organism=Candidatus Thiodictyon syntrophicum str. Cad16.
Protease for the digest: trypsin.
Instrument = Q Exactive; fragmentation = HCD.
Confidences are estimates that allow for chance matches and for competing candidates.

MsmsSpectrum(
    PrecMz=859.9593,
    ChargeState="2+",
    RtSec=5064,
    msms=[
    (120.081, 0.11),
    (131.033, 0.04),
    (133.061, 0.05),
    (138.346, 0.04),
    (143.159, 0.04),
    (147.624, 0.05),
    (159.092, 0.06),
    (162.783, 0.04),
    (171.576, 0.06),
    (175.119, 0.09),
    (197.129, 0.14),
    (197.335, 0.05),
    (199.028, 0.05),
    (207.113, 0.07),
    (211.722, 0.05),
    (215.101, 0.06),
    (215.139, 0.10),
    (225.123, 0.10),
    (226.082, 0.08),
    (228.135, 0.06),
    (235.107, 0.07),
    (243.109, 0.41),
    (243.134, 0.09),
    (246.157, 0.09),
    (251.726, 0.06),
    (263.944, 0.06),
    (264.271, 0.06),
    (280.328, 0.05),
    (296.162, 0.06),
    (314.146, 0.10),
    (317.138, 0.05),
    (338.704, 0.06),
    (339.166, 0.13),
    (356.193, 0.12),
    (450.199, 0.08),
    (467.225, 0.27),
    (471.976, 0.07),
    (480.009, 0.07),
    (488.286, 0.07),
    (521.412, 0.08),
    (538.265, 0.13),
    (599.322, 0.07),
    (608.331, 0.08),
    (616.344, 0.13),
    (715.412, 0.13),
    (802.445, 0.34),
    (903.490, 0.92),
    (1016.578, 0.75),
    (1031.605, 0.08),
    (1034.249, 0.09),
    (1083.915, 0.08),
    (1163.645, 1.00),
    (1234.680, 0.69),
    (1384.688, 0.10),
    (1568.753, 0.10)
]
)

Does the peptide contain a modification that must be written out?
The answer is no.

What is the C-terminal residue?
It is arginine (R).

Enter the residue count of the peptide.
Number of residues: 15.

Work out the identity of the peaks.
175.119 = y1+; 246.157 = y2+; 488.286 = y4+; 616.344 = y5+; 715.412 = y6+; 802.445 = y7+; 903.490 = y8+; 1016.578 = y9+; 1163.645 = y10+; 1234.680 = y11+; 243.134 = b2+; 599.322 = y5-NH3+; 225.123 = b2-H2O+; 339.166 = b3-H2O+; 467.225 = b4-H2O+; 538.265 = b5-H2O+; 215.139 = a2+; 228.135 = internal-IN; 243.109 = internal-NQ; 314.146 = internal-NQA; 356.193 = internal-INQ; 120.081 = Imm-F

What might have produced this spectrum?
EINQAFITSVQELAR [0.99]

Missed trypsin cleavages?
No missed cleavages.

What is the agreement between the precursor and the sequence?
The calculated m/z comes out at 859.9572, for an error of +2.4 ppm.

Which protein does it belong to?
Tubulin like (THSYN_09885, A0A2K8U851), residues 414 to 428.